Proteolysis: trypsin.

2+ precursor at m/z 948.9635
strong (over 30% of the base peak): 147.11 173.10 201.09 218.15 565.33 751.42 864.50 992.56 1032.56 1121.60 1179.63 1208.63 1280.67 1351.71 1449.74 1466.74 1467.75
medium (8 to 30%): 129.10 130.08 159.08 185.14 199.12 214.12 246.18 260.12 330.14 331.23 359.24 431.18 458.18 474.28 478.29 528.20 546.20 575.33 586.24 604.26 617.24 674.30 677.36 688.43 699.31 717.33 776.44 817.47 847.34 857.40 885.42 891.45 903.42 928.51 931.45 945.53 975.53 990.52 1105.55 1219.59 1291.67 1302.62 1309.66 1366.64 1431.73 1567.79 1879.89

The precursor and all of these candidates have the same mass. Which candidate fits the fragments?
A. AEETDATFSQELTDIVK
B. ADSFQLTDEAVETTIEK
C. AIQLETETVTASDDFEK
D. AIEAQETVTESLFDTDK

Candidate A: AEETDATFSQELTDIVK.

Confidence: 0.90
Assignments: 147.11 (y1 +K), 246.18 (y2 +V), 575.33 (y5 +TDI), 688.43 (y6 +L), 817.47 (y7 +E), 945.53 (y8 +Q), 1032.56 (y9 +S), 1179.63 (y10 +F), 1280.67 (y11 +T), 1351.71 (y12 +A), 1466.74 (y13 +D), 1567.79 (y14 +T), 201.09 (b2 +AE), 431.18 (b4 +ET), 546.20 (b5 +D), 617.24 (b6 +A), 928.51 (y8-NH3), 528.20 (b5-H2O), 847.34 (b8-H2O), 1467.75 (y13 isotope)